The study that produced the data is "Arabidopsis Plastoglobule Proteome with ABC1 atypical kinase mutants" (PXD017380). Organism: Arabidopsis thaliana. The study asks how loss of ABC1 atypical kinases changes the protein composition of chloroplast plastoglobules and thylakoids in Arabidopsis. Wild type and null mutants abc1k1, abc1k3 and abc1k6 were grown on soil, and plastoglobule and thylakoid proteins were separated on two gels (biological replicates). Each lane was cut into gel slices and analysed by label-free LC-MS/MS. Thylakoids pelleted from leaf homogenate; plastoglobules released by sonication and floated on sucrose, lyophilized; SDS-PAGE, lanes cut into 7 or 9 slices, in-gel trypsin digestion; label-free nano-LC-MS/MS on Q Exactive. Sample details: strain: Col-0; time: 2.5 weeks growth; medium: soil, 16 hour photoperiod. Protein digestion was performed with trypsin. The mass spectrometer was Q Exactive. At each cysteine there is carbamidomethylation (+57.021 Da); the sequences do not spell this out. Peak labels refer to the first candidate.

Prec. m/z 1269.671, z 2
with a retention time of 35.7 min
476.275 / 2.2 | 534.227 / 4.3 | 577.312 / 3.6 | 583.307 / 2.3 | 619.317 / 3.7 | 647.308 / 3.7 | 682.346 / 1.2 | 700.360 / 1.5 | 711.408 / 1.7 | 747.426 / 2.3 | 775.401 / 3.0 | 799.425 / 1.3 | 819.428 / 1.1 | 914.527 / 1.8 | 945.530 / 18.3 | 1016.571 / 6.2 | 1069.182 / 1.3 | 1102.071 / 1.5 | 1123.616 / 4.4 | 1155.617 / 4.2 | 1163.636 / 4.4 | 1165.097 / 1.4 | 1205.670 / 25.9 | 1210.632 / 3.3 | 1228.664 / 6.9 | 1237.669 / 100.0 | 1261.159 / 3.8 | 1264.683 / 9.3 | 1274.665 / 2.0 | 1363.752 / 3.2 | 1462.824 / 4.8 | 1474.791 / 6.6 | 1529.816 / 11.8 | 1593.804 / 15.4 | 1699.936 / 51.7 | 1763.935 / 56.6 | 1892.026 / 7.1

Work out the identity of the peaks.
y4 476.275, y5 +T 577.312, y7 +GL 747.426, y9 +PT 945.530, y10 +A 1016.571, y11 +F 1163.636, y12 +T 1264.683, y13 +V 1363.752, y14 +V 1462.824, y17 +PGM(+15.99) 1763.935, y18 +K 1892.026, y22++ 1155.617, b5 534.227, b6 +I 647.308, b7 +K 775.401, b12 1274.665, b15 +TFA 1593.804, y17-CH4SO 1699.936, y22-CH4SO++ 1123.616, b7-CH4SO 711.408, b15-CH4SO 1529.816, a6 619.317, precursor-CH4SO++ 1237.669, precursor-NH3++ 1261.159

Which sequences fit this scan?
VETGM(+15.99)IKPGM(+15.99)VVTFAPTGLTTEVK (confidence 99%)

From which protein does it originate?
Elongation factor 1-alpha 1 (A1, P0DH99), residues 255 to 278 (other genes whose proteins hold it: 1).

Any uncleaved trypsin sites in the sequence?
The peptide contains none.

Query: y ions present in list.
y4, y5, y7, y9, y10, y11, y12, y13, y14, y17, y18 and y22.